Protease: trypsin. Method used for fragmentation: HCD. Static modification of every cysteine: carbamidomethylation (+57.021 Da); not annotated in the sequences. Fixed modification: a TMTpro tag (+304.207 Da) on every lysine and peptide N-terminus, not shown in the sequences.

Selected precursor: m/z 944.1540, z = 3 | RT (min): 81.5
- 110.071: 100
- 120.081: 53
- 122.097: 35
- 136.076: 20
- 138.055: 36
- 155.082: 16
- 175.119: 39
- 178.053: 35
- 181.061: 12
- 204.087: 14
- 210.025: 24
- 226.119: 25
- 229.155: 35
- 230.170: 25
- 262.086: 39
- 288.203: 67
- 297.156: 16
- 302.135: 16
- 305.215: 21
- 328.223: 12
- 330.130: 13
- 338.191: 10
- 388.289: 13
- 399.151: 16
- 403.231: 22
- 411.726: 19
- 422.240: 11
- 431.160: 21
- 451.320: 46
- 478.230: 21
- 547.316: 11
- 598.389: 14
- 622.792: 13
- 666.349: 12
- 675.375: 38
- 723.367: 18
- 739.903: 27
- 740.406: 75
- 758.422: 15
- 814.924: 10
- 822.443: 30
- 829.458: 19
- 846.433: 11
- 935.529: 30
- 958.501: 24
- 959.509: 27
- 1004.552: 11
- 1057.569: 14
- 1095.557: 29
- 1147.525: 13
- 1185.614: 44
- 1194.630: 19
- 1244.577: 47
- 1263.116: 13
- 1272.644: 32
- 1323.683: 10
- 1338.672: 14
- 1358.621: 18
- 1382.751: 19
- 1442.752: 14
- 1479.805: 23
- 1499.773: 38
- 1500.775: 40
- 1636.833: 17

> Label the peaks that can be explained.
175.119 is y1, 288.203 is y2, 403.231 is y3, 846.433 is y7, 959.509 is y8, 1185.614 is y10, 1272.644 is y11, 1442.752 is y13, 1499.773 is y14, 1636.833 is y15, 547.316 is b2, 675.375 is b3, 822.443 is b4, 935.529 is b5, 1095.557 is b6, 1194.630 is b7, 666.349 is b8^2, 723.367 is b10^2, 1263.116 is b20-18^2, 110.071 is H immonium, 120.081 is F immonium, 305.215 is tag ion, 1500.775 is y14 13C

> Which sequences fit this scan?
{"NQQFLCVHGGLSPEINTLDDIR": 0.99}

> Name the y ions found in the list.
y1, y2, y3, y7, y8, y10, y11, y13, y14 and y15.

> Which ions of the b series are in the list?
b2, b3, b4, b5, b6, b7, b8 and b10.

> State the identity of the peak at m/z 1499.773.
m/z 1499.773: y14, the last 14 residues (GGLSPEINTLDDIR), charge 1+.